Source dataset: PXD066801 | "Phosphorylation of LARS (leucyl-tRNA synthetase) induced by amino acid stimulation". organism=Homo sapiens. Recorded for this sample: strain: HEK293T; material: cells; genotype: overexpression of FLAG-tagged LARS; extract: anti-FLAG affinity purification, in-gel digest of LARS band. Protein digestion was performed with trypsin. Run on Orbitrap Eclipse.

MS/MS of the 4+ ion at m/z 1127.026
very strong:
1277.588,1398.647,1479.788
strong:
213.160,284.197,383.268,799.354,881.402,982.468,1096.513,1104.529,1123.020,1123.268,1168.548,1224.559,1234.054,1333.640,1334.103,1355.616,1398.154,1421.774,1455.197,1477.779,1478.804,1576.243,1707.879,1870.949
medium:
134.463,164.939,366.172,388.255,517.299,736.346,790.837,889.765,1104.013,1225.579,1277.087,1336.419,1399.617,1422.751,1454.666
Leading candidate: C(pyrocam)LRPEELTNQMNQIEISMQHEQLEESFQELVEDYRR (less likely)
Measured neutral mass: 4504.075 Da
Peaks accounted for: y(17)+++ (736.346), b(13)-NH3++ (790.837), b(13)++ (799.354), b(7) (881.402), b(8) (982.468), b(9) (1096.513), y(17)++ (1104.013), b(10) (1224.559), y(20)++ (1277.087), y(20)++ 13C (1277.588), y(21)++ (1333.640), b(11) (1355.616), y(22)++ (1398.154), y(22)++ 13C (1398.647), y(23)++ (1454.666)